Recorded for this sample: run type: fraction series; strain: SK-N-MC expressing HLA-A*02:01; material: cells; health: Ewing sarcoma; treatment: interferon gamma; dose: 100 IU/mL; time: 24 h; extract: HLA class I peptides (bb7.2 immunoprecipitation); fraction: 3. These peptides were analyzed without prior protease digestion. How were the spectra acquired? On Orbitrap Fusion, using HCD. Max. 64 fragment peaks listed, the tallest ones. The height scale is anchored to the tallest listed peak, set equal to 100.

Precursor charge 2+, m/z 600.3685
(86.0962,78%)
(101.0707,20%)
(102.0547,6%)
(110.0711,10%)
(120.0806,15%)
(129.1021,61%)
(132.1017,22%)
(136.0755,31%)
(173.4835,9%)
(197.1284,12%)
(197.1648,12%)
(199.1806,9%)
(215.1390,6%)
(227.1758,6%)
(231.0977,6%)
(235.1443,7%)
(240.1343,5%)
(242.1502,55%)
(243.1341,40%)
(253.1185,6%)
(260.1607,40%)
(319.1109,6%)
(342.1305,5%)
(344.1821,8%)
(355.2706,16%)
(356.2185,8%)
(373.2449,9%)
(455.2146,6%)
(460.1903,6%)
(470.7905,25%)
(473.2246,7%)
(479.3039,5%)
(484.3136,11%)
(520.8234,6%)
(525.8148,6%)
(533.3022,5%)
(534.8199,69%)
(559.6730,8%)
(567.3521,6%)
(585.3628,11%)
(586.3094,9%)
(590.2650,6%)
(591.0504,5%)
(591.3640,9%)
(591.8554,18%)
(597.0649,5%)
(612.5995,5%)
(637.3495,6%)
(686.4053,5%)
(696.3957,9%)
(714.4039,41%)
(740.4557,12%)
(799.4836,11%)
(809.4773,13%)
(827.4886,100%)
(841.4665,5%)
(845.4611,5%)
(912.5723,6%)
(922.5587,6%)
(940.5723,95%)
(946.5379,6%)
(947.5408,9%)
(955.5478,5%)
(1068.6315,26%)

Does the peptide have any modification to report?
No reportable modification.

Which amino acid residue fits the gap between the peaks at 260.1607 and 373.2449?
Taking the difference yields 113.0842, in agreement with leucine or isoleucine (L/I), residue mass 113.0841.

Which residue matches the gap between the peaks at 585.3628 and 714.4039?
Observed 129.0411, residue mass 129.0426, matched to glutamate (E).

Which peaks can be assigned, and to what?
132.1017 (y1 +L), 260.1607 (y2 +Q), 373.2449 (y3 +L), 845.4611 (y7), 355.2706 (b3 +KLI), 484.3136 (b4 +E), 585.3628 (b5 +T), 714.4039 (b6 +E), 827.4886 (b7 +L), 940.5723 (b8 +L), 470.7905 (b8 2+), 1068.6315 (b9 +Q), 534.8199 (b9 2+), 242.1502 (y2-H2O), 243.1341 (y2-NH3), 356.2185 (y3-NH3), 567.3521 (b5-H2O), 696.3957 (b6-H2O), 809.4773 (b7-H2O), 922.5587 (b8-H2O), 525.8148 (b9-H2O 2+), 686.4053 (a6), 912.5723 (a8), 591.3640 (prec-H2O 2+), 591.8554 (prec-NH3 2+), 199.1806 (int(LI-CO)), 227.1758 (int(LI)), 231.0977 (int(ET)), 344.1821 (int(IET)), 473.2246 (int(IETE)), 86.0962 (Imm-L/I), 101.0707 (Imm-Q), 102.0547 (Imm-E)

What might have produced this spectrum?
  KLIETELLQL (confidence 99%)

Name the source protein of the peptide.
E3 ubiquitin-protein ligase LRSAM1 (LRSAM1, Q6UWE0), residues 476 to 485.

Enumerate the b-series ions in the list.
b3, b4, b5, b6, b7, b8 and b9.